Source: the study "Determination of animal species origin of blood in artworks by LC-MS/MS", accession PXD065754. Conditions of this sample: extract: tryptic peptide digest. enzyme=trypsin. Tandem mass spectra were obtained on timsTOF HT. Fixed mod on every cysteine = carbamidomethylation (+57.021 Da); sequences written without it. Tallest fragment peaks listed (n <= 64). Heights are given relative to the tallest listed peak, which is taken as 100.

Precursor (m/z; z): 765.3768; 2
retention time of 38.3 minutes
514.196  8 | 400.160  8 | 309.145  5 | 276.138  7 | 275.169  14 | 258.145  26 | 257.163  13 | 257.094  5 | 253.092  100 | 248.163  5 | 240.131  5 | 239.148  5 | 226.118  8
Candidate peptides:
1) HDFNPQVQAAFQK - likely
Measured neutral mass: 1528.739 Da
Annotation:
514.196  8 (b4) | 400.160  8 (b3) | 309.145  5 (unknown) | 276.138  7 (unknown) | 275.169  14 (y2) | 258.145  26 (y2-17) | 257.163  13 (y2-18) | 257.094  5 (unknown) | 253.092  100 (b2) | 248.163  5 (unknown) | 240.131  5 (unknown) | 239.148  5 (unknown) | 226.118  8 (int(PQ))